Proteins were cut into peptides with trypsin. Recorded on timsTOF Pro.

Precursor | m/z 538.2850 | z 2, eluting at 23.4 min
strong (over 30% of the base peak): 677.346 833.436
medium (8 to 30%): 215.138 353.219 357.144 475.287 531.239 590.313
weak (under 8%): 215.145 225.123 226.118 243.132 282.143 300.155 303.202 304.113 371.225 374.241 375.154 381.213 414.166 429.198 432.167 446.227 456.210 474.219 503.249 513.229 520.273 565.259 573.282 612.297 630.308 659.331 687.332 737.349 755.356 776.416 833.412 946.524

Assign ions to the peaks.
y3 +VGK = 303.20, y4 +A = 374.24, y5 +T = 475.29, y6 +D = 590.31, y7 +S = 677.35, y8 +V = 776.42, y9 +G = 833.44, y10 +I = 946.52, b2 +EI = 243.13, b3 +G = 300.16, y6-17 = 573.28, y7-18 = 659.33, b2-18 = 225.12, b3-18 = 282.14, b4-18 = 381.21, b8-18 = 755.36, a2 = 215.14, SDT internal = 304.11

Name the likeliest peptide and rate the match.
EIGVSDTAVGK
Confidence: secure
Competing matches: none

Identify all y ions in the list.
y3, y4, y5, y6, y7, y8, y9 and y10.

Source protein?
Ubiquinol-cytochrome C reductase chaperone (CCNA_01429, A0A0H3C9C4), residues 88 to 98.